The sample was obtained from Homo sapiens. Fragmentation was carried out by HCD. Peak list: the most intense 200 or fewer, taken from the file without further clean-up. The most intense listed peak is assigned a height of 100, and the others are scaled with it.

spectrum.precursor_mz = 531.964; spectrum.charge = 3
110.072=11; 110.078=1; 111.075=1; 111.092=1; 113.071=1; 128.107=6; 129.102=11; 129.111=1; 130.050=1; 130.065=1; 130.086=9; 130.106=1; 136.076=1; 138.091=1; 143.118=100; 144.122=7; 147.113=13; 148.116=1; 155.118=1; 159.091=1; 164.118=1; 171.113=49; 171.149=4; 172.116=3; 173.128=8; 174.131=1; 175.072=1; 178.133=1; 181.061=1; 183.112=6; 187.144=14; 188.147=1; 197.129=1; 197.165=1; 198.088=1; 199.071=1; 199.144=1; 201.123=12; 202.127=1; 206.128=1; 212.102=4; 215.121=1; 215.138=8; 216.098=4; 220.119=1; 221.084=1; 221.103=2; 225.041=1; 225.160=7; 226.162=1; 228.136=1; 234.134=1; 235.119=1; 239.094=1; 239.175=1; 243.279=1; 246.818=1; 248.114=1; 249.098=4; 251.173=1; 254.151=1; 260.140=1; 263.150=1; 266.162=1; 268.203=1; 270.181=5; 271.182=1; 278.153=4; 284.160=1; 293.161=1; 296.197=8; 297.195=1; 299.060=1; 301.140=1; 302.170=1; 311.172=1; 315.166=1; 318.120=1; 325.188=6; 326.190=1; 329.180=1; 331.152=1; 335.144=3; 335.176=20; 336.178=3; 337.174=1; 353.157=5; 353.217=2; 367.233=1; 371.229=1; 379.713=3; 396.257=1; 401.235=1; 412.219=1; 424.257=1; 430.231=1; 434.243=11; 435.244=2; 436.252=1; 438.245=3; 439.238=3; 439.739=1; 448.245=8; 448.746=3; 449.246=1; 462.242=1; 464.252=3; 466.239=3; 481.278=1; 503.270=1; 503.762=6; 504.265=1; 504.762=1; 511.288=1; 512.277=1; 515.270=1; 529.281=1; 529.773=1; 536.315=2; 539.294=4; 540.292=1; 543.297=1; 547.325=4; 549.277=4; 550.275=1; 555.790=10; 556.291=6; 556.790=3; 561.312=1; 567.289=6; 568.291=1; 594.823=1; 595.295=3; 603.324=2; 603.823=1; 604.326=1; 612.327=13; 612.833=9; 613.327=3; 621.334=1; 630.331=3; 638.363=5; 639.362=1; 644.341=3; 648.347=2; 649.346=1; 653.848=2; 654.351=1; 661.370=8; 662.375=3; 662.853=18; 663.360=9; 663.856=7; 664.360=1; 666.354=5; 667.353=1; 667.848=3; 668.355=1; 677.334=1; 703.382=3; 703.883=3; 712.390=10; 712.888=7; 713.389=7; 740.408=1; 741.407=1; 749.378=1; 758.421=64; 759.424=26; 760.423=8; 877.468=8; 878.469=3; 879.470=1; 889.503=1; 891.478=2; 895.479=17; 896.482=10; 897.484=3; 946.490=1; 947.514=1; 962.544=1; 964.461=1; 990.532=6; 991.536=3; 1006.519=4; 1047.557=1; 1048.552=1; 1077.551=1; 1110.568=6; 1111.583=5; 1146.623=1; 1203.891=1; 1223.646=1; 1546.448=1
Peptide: AVVTLSQHPNIVGMK - 99%
Elemental formula: C70H120N20O20S | Calculated mass: 1592.8708 Da | Intensity explained: 78% | Bond coverage: 13 of 14 | From protein: 4-hydroxy-2-oxoglutarate aldolase, mitochondrial (HOGA1, Q86XE5) | Species: Homo sapiens
Assigned peaks: 110.072 = imm H; 111.075 = imm H isotope; 129.102 = y1-H2O; 130.086 = y1-NH3; 143.118 = a2; 144.122 = a2 isotope; 147.113 = y1; 148.116 = y1 isotope; 171.113 = b2; 171.149 = VV-CO internal; 172.116 = b2 isotope; 173.128 = VT-CO internal; 174.131 = VT-CO internal isotope; 183.112 = VT-H2O internal; 187.144 = TL-CO internal; 188.147 = TL-CO internal isotope; 197.129 = TL-H2O internal; 198.088 = SQ-H2O internal; 199.144 = VV internal; 201.123 = VT internal; 202.127 = VT internal isotope; 212.102 = PN internal; 215.138 = TL internal; 216.098 = SQ internal; 228.136 = NI internal; 235.119 = HP internal; 260.140 = y2-H2O; 270.181 = b3; 271.182 = b3 isotope; 278.153 = y2; 284.160 = TLS-H2O internal; 302.170 = TLS internal; 311.172 = LSQ-H2O internal; 325.188 = PNI internal; 326.190 = PNI internal isotope; 329.180 = LSQ internal; 335.144 = SQH-H2O internal; 335.176 = y3; 336.178 = y3 isotope; 353.157 = SQH internal; 353.217 = b4-H2O; 371.229 = b4; 379.713 = y7++; 424.257 = PNIV internal; 430.231 = TLSQ internal; 434.243 = y4; 435.244 = y4 isotope; 448.245 = y8++; 448.746 = y8++ isotope; 449.246 = y8++ 2nd isotope; 462.242 = HPNI internal; 466.239 = LSQH internal; 481.278 = PNIVG internal; 503.762 = y9-NH3++; 504.265 = y9-NH3++ isotope; 504.762 = y9-NH3++ 2nd isotope; 512.277 = y9++; 547.325 = y5; 555.790 = y10++; 556.291 = y10++ isotope; 556.790 = y10++ 2nd isotope; 603.324 = y11-H2O++; 603.823 = y11-H2O++ isotope; 604.326 = y11-H2O++ 2nd isotope; 612.327 = y11++; 612.833 = y11++ isotope; 644.341 = y6-NH3; 653.848 = y12-H2O++; 654.351 = y12-H2O++ isotope; 661.370 = y6; 662.375 = y6 isotope; 662.853 = y12++; 663.360 = y12++ isotope; 663.856 = y12++ 2nd isotope; 664.360 = y12++ 3rd isotope; 703.382 = y13-H2O++; 703.883 = y13-NH3++; 712.390 = y13++; 712.888 = y13++ isotope; 713.389 = y13++ 2nd isotope; 758.421 = y7; 759.424 = y7 isotope; 760.423 = y7 2nd isotope; 895.479 = y8; 896.482 = y8 isotope; 897.484 = y8 2nd isotope; 1006.519 = y9-NH3; 1047.557 = b10; 1048.552 = b10 isotope; 1110.568 = y10; 1223.646 = y11